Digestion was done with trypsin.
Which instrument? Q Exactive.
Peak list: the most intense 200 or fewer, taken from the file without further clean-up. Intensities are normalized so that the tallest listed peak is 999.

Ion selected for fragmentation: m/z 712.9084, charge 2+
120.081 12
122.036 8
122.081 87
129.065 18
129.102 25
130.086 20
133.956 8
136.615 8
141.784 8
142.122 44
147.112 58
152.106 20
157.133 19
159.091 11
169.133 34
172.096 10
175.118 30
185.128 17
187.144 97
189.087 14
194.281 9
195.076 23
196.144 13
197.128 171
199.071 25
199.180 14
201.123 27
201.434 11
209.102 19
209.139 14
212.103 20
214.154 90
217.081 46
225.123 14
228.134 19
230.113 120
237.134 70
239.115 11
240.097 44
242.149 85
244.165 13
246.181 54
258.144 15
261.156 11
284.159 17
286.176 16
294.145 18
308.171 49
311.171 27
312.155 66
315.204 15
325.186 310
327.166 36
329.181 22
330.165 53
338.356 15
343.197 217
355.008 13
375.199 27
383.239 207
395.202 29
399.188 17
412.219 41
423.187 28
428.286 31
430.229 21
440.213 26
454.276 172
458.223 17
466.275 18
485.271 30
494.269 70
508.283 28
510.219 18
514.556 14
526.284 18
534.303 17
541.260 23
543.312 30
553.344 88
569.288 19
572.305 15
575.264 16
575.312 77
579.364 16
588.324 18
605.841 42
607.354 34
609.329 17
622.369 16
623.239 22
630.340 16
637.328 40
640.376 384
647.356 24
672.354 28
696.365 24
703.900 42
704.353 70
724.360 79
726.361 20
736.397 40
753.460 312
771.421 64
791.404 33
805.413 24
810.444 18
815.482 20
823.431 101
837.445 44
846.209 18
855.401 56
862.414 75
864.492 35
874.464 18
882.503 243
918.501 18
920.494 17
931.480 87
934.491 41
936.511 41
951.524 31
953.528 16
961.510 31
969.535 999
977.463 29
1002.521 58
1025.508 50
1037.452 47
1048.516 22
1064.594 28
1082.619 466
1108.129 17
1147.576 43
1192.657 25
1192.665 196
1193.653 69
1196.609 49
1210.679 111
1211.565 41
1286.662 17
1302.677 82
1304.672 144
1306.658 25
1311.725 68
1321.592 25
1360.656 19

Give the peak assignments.
969.535 [y9], 1082.619 [y10], 640.376 [y6], 753.460 [y7], 325.186 [b3-18], 882.503 [y8], 343.197 [b3], 383.239 [y3], 1192.665 [y11-18], 454.276 [y4], 197.128 [b2-18], 230.113 [int. TQ], 1210.679 [y11], 187.144 [a2], 214.154 [int. QL-28], 553.344 [y5], 242.149 [int. QL], 237.134 [int. HV], 1193.653 [y11-17], 1311.725 [y12], 312.155 [int. LSE-18], 147.112 [y1], 246.181 [y2], 330.165 [int. LSE], 308.171 [int. VAH], 217.081 [int. SE], 703.900 [prec-18^2], 605.841 [y11^2], 864.492 [y8-18], 951.524 [y9-18], 543.312 [b5], 485.271 [y9^2], 395.202 [int. SVAH], 672.354 [b6], 311.171 [int. QLS-18], 201.123 [int. LS], 129.102 [y1-18], 199.071 [int. SE-18], 647.356 [y12-18^2], 329.181 [int. QLS], 430.229 [int. TQLS], 130.086 [y1-17], 212.103 [int. TQ-18], 209.102 [int. AH], 526.284 [b5-17], 458.223 [int. QLSE], 622.369 [y6-18], 953.528 [b9-18], 315.204 [a3], 258.144 [int. SVA], 189.087 [int. SE-28], 209.139 [int. HV-28]

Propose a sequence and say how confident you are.
LTQLSEISVAHVK
Match probability: 99%

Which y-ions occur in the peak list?
y1, y2, y3, y4, y5, y6, y7, y8, y9, y10, y11 and y12.

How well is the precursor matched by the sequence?
The error is -0.9 ppm, given a calculated m/z of 712.9090.

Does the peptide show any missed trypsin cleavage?
No site was missed.

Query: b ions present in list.
b3, b5 and b6.